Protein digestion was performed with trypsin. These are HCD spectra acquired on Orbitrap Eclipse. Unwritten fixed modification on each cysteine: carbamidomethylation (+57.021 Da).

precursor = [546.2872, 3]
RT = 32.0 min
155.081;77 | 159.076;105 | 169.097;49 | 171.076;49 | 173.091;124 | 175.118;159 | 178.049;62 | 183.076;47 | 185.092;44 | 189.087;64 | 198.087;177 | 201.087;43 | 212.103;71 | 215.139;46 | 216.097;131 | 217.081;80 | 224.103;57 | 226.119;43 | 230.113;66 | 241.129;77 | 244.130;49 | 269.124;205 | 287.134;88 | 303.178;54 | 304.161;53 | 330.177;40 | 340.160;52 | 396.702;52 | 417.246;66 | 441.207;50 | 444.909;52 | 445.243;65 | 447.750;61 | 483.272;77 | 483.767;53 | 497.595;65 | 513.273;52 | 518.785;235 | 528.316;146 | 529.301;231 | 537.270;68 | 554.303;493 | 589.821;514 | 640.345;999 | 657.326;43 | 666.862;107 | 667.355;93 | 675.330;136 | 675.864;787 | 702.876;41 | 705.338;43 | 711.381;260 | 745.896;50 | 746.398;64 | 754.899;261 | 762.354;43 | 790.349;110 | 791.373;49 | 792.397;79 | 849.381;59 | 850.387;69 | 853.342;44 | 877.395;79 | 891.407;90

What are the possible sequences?
#1 GASAATAAAASPRPPQGR	99%

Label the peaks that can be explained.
{"y1 +R": 175.118, "y5": 554.303, "y8 2+ +SPR": 447.750, "y10 2+ +AA": 518.785, "y12 2+ +AA": 589.821, "y13 2+ +T": 640.345, "y14 2+ +A": 675.864, "y15 2+ +A": 711.381, "y16 2+ +S": 754.899, "b3 +GAS": 216.097, "b4 +A": 287.134, "y14-H2O 2+": 666.862, "y14-NH3 2+": 667.355, "y16-H2O 2+": 745.896, "b3-H2O": 198.087, "b4-H2O": 269.124, "b5-H2O": 340.160, "b6-H2O": 441.207, "int(AT-H2O)": 155.081, "int(AS)": 159.076, "int(AT)": 173.091, "int(SP)": 185.092, "int(ASA-H2O)": 212.103, "int(PQ)": 226.119, "int(ASA)": 230.113, "int(AAT)": 244.130, "y16-H2O 2+ iso1": 746.398}

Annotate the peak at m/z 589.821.
m/z 589.821 represents y12 2+, namely the last 12 residues (AAAASPRPPQGR), charge 2+.

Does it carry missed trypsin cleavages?
Zero.

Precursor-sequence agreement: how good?
Calculated m/z 546.2886 implies an error of -2.7 ppm.

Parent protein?
Dolichol-phosphate mannosyltransferase subunit 1 (DPM1, Q9WU83), residues 9 to 26 (not unique: other genes encoding it, 1).